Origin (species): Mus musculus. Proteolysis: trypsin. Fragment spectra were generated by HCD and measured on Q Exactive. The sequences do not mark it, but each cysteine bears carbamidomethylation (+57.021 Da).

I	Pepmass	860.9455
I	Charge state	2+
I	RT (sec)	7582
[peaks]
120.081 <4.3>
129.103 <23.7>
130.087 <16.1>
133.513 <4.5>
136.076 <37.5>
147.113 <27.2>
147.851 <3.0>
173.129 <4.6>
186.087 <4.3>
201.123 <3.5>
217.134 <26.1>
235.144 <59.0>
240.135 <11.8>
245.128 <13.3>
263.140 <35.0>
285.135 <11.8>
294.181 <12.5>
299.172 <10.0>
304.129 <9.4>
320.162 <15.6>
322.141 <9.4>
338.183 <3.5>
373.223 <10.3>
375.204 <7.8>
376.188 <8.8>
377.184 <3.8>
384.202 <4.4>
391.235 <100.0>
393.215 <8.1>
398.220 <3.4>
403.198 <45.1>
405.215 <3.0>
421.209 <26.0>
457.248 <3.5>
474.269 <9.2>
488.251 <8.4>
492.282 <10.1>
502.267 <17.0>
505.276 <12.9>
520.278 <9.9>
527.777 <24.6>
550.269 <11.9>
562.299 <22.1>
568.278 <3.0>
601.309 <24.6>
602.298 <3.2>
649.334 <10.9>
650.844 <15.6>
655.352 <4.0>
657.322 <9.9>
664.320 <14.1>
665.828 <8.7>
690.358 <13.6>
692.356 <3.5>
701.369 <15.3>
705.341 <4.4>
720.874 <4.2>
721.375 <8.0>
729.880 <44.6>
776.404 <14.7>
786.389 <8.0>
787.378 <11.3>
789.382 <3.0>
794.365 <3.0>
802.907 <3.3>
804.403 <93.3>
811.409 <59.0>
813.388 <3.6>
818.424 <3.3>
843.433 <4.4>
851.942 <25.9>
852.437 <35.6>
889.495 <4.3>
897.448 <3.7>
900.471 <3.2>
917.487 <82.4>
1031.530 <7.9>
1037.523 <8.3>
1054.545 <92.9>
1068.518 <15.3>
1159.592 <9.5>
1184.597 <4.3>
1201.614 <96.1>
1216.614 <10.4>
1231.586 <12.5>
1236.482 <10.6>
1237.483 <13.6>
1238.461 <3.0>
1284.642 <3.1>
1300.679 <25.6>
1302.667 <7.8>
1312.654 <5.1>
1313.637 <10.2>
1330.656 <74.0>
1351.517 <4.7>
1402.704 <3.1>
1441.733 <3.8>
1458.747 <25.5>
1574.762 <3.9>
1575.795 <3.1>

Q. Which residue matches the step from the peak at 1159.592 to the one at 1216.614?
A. Subtraction gives 57.022, which matches the residue mass of glycine (G) (57.021).

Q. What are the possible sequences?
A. VYGTVFHINQGNPFK, almost certain

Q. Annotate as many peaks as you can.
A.
  120.081 F immonium
  129.103 y1-H2O
  130.087 y1-NH3
  136.076 Y immonium
  147.113 y1
  173.129 internal TV-CO
  186.087 internal QG
  201.123 internal TV
  235.144 a2
  245.128 b2-H2O
  263.140 b2
  285.135 internal FH
  294.181 y2
  304.129 internal YGT-H2O
  320.162 b3
  322.141 internal YGT
  373.223 y3-H2O
  384.202 internal VFH
  391.235 y3
  393.215 a4
  398.220 internal FHI
  403.198 b4-H2O
  405.215 internal GTVF
  421.209 b4
  488.251 y4-NH3
  492.282 a5
  502.267 b5-H2O
  505.276 y4
  520.278 b5
  527.777 y9 2+
  562.299 y5
  601.309 y10 2+
  649.334 b6-H2O
  650.844 y11 2+
  657.322 b12-NH3 2+
  665.828 b12 2+
  690.358 y6
  692.356 y12-H2O 2+
  701.369 y12 2+
  720.874 y13-H2O 2+
  729.880 y13 2+
  776.404 a7
  786.389 b7-H2O
  787.378 y7-NH3
  804.403 b7
  811.409 y14 2+
  851.942 parent-H2O 2+
  852.437 parent-NH3 2+
  889.495 a8
  917.487 b8
  1031.530 b9
  1037.523 y9-NH3
  1054.545 y9
  1159.592 b10
  1184.597 y10-NH3
  1201.614 y10
  1216.614 b11
  1300.679 y11
  1302.667 a12
  1312.654 b12-H2O
  1313.637 b12-NH3
  1330.656 b12
  1441.733 y13-NH3
  1458.747 y13